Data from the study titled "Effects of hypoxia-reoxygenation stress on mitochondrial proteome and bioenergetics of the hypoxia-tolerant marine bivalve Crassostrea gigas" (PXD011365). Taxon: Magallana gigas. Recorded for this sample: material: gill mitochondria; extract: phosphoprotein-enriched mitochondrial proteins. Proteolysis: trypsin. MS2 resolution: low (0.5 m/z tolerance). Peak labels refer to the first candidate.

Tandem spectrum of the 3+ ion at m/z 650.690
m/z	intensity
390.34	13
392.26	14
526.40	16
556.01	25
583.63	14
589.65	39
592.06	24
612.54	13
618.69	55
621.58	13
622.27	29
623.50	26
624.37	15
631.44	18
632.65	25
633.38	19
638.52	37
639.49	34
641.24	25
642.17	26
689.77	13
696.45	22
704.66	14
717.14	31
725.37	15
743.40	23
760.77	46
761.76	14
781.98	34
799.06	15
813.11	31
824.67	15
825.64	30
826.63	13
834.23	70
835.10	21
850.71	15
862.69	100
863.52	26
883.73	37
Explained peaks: y(4) = 526.40 | y(6) = 696.45 | y(7) = 824.67 | y(11)++ = 592.06 | y(13)++ = 717.14 | y(14)++ = 760.77 | y(15)++ = 834.23 | y(16)++ = 883.73 | y(16)+++ = 589.65
Possible sequences:
#1 SPVFSHLSASLQGLHTIR (near certain)
Modifications: none; Elemental formula: C87H140N26O25; Bond coverage: 8 of 17; Stretches of unproven order: S1-P2, H6-L7, S8-L11, G13-L14, H15-R18